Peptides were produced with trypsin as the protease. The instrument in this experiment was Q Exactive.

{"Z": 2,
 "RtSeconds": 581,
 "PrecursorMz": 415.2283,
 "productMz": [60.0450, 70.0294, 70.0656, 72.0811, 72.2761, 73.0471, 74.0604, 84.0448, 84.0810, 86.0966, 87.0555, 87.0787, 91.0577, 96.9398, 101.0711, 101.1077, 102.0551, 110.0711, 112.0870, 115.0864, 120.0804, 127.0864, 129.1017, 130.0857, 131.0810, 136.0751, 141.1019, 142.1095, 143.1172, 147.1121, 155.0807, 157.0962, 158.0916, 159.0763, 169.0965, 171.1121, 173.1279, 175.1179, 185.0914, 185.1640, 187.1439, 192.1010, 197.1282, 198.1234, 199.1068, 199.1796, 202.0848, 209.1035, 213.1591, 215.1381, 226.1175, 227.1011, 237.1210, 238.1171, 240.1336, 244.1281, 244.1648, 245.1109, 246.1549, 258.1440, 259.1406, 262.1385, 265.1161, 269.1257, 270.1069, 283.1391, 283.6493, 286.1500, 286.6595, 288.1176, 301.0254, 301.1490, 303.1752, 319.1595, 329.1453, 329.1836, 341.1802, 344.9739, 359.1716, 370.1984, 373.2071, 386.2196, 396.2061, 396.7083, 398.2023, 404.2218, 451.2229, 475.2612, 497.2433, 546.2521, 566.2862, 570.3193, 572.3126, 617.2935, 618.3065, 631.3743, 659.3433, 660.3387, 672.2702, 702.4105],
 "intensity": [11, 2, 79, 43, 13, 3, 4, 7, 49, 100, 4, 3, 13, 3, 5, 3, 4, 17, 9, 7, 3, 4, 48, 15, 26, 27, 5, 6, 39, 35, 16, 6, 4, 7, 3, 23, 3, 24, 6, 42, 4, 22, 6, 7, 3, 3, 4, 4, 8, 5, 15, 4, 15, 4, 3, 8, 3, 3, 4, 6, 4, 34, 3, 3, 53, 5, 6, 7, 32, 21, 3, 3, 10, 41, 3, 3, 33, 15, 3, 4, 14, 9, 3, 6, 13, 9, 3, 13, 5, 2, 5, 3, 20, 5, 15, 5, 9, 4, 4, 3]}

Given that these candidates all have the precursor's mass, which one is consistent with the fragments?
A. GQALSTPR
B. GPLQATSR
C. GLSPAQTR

C. b and y ions matched in the spectrum: 1 for A, 2 for B and 8 for C.

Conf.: high
What each peak is:
- 86.0966: L/I immonium
- 70.0656: P immonium
- 143.1172: a2
- 286.6595: y5++
- 175.1179: y1
- 171.1121: b2
- 572.3126: y5
- 398.2023: int(PAQT)
- 475.2612: y4
- 60.0450: S immonium
- 659.3433: y6
- 404.2218: y3
- 112.0870: R-NH3 immonium
- 84.0448: Q-NH3 immonium
- 258.1440: b3
- 283.1391: int(AQT-H2O)
- 101.0711: Q immonium
- 74.0604: T immonium
- 158.0916: y1-NH3
- 259.1406: y2-NH3
- 240.1336: b3-H2O
- 301.1490: int(AQT)